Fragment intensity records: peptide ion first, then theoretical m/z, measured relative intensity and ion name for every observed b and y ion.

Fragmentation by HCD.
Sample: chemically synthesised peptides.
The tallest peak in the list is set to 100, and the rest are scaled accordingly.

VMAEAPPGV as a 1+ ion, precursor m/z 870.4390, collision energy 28
231.116|1 "b2"
272.160|6 "y3"
302.153|1 "b3"
369.213|100 "y4"
440.250|5 "y5"
502.233|2 "b5"
599.286|4 "b6"

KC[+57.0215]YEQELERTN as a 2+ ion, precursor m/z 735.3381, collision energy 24
133.061|18 "y1"
289.133|36 "b2"
390.210|50 "y3"
452.196|19 "b3"
519.252|30 "y4"
581.239|34 "b4"
618.788|51 "b9++"
632.336|34 "y5"
669.311|100 "b10++"
671.291|79 "y10++"
761.379|34 "y6"
838.340|22 "b6"
889.437|63 "y7"
951.424|25 "b7"
1018.480|30 "y8"
1080.467|28 "b8"
1181.543|71 "y9"
1341.574|75 "y10"

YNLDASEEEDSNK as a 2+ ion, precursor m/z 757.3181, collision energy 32
147.113|4 "y1"
261.156|8 "y2"
278.114|100 "b2"
348.188|18 "y3"
391.198|7 "b3"
463.215|17 "y4"
506.225|6 "b4"
577.262|2 "b5"
592.257|14 "y5"
618.765|1 "y11++"
664.294|1 "b6"
721.300|15 "y6"
850.342|13 "y7"
937.375|35 "y8"
1008.412|36 "y9"
1123.439|42 "y10"
1166.448|1 "b10"
1236.523|26 "y11"
1350.566|4 "y12"

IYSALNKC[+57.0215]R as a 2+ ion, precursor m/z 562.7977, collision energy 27
175.119|4 "y1"
277.155|26 "b2"
289.147|1 "y4++"
335.150|6 "y2"
345.689|2 "y5++"
364.187|8 "b3"
381.208|6 "y6++"
424.724|61 "y7++"
435.224|5 "b4"
463.245|6 "y3"
506.256|68 "y8++"
548.308|2 "b5"
577.287|25 "y4"
662.351|1 "b6"
690.372|22 "y5"
761.409|18 "y6"
790.446|1 "b7"
848.441|100 "y7"
950.476|1 "b8"
1011.504|16 "y8"

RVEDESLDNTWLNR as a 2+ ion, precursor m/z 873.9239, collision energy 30
175.119|33 "y1"
256.177|4 "b2"
289.162|6 "y2"
385.219|26 "b3"
402.246|7 "y3"
500.246|100 "b4"
580.265|9 "b10++"
588.325|7 "y4"
629.289|18 "b5"
673.305|1 "b11++"
689.373|6 "y5"
716.321|5 "b6"
803.416|93 "y6"
829.405|9 "b7"
918.443|8 "y7"
944.432|84 "b8"
1031.527|5 "y8"
1058.475|9 "b9"
1118.559|19 "y9"
1159.523|17 "b10"
1247.601|61 "y10"
1345.602|15 "b11"
1362.628|14 "y11"
1458.686|8 "b12"
1491.671|8 "y12"
1572.729|12 "b13"
1590.740|12 "y13"

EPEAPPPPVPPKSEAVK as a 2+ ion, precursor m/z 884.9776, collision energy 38
147.113|23 "y1"
227.103|15 "b2"
246.181|6 "y2"
317.218|12 "y3"
427.182|9 "b4"
428.250|20 "y8++"
533.293|7 "y5"
574.837|37 "y11++"
623.364|19 "y12++"
758.441|12 "y7"
855.493|100 "y8"
1051.615|15 "y10"
1148.667|49 "y11"
1245.720|22 "y12"
1342.773|11 "y13"

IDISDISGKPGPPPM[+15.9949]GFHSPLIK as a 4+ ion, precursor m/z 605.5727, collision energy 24
147.113|8 "y1"
187.144|2 "y3++"
229.118|69 "b2"
342.202|14 "b3"
429.234|9 "b4"
465.248|2 "y13+++"
465.251|2 "b9++"
497.599|11 "y14+++"
544.261|11 "b5"
559.304|8 "y16+++"
571.805|8 "y10++"
588.315|29 "y17+++"
620.331|5 "y11++"
626.010|23 "y18+++"
657.345|6 "b6"
664.352|34 "y19+++"
668.858|7 "y12++"
693.363|100 "y20+++"
720.698|3 "b21+++"
731.057|80 "y21+++"
745.895|34 "y14++"
769.400|60 "y22+++"
809.942|4 "y15++"
838.453|7 "y16++"
881.969|17 "y17++"
996.025|4 "y19++"
1039.541|8 "y20++"

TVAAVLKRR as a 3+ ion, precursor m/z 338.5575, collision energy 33
175.119|100 "y1"
201.123|10 "b2"
336.237|9 "y5++"
371.756|18 "y6++"
407.275|97 "y7++"
456.809|10 "y8++"
572.399|8 "y4"

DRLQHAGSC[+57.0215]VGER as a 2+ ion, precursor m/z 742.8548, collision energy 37
175.119|66 "y1"
272.135|14 "b2"
361.183|9 "y3"
361.191|9 "b6++"
486.719|18 "y9++"
650.337|11 "b5"
685.341|100 "y12++"
721.374|15 "b6"
764.336|42 "y7"
835.373|60 "y8"
972.432|52 "y9"
1100.490|19 "y10"
1213.574|31 "y11"
1310.591|20 "b12"

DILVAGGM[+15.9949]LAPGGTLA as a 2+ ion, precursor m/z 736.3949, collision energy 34
203.139|26 "y2"
229.118|54 "b2"
304.187|2 "y3"
342.202|66 "b3"
441.271|20 "b4"
512.308|10 "b5"
515.282|100 "y6"
569.329|2 "b6"
586.320|9 "y7"
626.351|7 "b7"
773.386|14 "b8"
886.470|10 "b9"
957.507|15 "b10"

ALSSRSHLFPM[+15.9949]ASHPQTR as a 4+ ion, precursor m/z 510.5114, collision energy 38
175.119|13 "y1"
185.128|14 "b2"
251.143|19 "y4++"
276.167|6 "y2"
319.672|6 "y5++"
347.503|4 "y9+++"
363.188|3 "y6++"
370.196|23 "b7++"
398.707|4 "y7++"
404.225|11 "y3"
426.738|12 "b8++"
472.224|8 "y8++"
500.272|6 "b9++"
501.278|100 "y4"
515.294|2 "b5"
520.751|39 "y9++"
594.285|7 "y10++"
602.326|5 "b6"
618.972|7 "y16+++"
622.309|3 "b17+++"
622.316|3 "b11++"
638.337|18 "y5"
725.369|19 "y6"
739.385|31 "b7"
796.406|27 "y7"
852.469|6 "b8"
943.441|4 "y8"
999.537|6 "b9"
1040.494|4 "y9"

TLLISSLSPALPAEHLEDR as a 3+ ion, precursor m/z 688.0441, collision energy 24
175.119|3 "y1"
215.139|60 "b2"
290.146|3 "y2"
328.223|61 "b3"
419.188|2 "y3"
441.307|12 "b4"
483.736|9 "y8++"
528.339|4 "b5"
532.273|2 "y4"
540.278|3 "y9++"
575.796|1 "y10++"
615.371|3 "b6"
624.323|50 "y11++"
667.839|45 "y12++"
669.331|4 "y5"
724.381|15 "y13++"
728.455|2 "b7"
767.897|25 "y14++"
798.374|1 "y6"
811.413|100 "y15++"
815.487|2 "b8"
867.955|43 "y16++"
869.411|13 "y7"
924.497|28 "y17++"
966.464|41 "y8"
983.577|1 "b10"
1079.548|3 "y9"
1150.585|2 "y10"
1247.638|15 "y11"
1334.670|4 "y12"
1447.754|1 "y13"
1621.818|1 "y15"